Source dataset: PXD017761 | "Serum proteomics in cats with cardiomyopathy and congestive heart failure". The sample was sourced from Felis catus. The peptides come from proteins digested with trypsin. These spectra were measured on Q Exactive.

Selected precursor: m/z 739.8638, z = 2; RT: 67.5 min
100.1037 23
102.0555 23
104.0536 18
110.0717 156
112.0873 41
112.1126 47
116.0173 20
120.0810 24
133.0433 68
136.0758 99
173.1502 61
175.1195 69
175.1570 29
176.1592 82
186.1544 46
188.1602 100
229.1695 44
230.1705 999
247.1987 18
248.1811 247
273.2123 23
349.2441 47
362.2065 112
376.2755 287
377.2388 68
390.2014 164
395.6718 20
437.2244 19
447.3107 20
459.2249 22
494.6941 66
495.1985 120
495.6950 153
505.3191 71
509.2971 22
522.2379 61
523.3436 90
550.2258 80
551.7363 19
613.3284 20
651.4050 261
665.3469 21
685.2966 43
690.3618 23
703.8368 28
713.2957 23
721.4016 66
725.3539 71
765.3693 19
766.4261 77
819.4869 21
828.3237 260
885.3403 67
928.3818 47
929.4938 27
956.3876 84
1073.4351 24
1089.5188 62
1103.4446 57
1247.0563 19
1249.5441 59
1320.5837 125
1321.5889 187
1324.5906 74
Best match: (+229.16)-C(+57.02)C(+57.02)YDGAFK(+229.16)
ID confidence: 0.99
PTMs: a TMT 6/10/11-plex tag on the N-terminus, carbamidomethylation on C1, carbamidomethylation on C2 and a TMT 6/10/11-plex tag on K8
Molecular formula: C59[13C]8H101N13[15N]2O18S2
Monoisotopic mass: 1477.7100 Da
Share of listed intensity explained: 55%
Bond coverage: 7 of 7
Order not shown by the fragments: none
Labelled peaks: 230.1705 = tag ion, 376.2755 = y1, 651.4050 = y4, 828.3237 = b4, 390.2014 = b1, 362.2065 = a1, 136.0758 = Y immonium, 523.3436 = y2, 956.3876 = b6, 550.2258 = b2, 766.4261 = y5, 133.0433 = C(cam) immonium, 885.3403 = b5, 1089.5188 = y7, 522.2379 = a2, 1103.4446 = b7, 928.3818 = a6, 685.2966 = a3, 929.4938 = y6, 120.0810 = F immonium, 713.2957 = b3